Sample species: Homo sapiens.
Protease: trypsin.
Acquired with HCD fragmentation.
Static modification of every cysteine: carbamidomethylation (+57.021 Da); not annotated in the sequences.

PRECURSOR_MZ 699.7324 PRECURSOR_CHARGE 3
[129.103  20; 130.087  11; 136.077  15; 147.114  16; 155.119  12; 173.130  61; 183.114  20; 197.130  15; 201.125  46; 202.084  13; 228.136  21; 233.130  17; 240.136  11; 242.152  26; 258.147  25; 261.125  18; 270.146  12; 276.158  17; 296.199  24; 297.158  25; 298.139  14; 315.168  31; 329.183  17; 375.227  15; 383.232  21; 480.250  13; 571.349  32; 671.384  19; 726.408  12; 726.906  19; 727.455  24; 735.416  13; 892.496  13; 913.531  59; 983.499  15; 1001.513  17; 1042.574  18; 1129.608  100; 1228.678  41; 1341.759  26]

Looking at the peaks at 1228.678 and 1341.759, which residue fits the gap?
The step is 113.081; leucine or isoleucine (L/I) has residue mass 113.084 and matches it.

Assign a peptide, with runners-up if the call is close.
LSLNSLQLVSEWRPVVEK 99%

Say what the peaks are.
y9: 1129.608
a2: 173.130
y7: 913.531
b2: 201.125
y10: 1228.678
y5: 571.349
internal SLN: 315.168
y11: 1341.759
internal LQ: 242.152
y2-H2O: 258.147
internal SLN-H2O: 297.158
y6: 727.455
b3-H2O: 296.199
internal LN: 228.136
b2-H2O: 183.114
y1-H2O: 129.103
y12-NH3 2+: 726.906
y11 2+: 671.384
y8: 1042.574
y2: 276.158
internal SLQ: 329.183
y1: 147.114
y3: 375.227
internal PV: 197.130
internal NS: 202.084
y15 2+: 892.496
y12 2+: 735.416
y12-H2O 2+: 726.408
y1-NH3: 130.087

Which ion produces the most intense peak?
The annotation at m/z 1129.608 is y9, which stands for the last 9 residues (SEWRPVVEK), charge 1+.

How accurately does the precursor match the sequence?
Theoretical m/z = 699.7283, thus error = +5.9 ppm.

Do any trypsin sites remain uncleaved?
No missed cleavages.